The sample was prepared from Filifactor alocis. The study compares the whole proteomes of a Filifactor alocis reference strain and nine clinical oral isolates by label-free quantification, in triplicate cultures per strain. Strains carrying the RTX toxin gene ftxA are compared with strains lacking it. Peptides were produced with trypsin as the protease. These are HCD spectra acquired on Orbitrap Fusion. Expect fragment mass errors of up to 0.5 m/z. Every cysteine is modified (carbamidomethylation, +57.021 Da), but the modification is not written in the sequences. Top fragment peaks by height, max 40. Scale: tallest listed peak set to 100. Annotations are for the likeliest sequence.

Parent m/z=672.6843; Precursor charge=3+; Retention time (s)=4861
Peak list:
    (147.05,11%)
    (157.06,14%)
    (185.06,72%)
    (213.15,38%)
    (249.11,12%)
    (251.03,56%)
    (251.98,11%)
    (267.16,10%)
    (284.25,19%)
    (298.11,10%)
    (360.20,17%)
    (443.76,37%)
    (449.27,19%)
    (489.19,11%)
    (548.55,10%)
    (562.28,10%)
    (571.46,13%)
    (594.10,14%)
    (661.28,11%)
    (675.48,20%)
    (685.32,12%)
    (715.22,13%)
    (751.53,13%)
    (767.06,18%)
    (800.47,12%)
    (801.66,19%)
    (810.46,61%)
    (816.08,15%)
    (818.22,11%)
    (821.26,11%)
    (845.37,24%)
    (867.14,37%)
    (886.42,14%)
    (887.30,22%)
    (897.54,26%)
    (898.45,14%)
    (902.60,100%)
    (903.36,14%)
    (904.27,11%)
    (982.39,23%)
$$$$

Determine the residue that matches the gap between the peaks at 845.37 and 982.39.
The gap equals 137.02 and corresponds to histidine (H), which has a residue mass of 137.06.

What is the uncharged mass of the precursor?
2015.031 Da, the result of (m/z minus 1.00728) times 3.

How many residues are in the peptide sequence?
17 residues long.

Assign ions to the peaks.
ion	m/z
y1	147.05
y3	360.20
y4	489.19
y5	675.48
y7	845.37
y8	982.39
y9(2+)	548.55
y11(2+)	685.32
y12(2+)	767.06
y13(2+)	810.46
y14(2+)	867.14
y15(2+)	902.60
b2	213.15
b3	284.25
b15(2+)	886.42
a2	185.06

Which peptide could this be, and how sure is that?
LVALSYCNLHGLWENVK, confident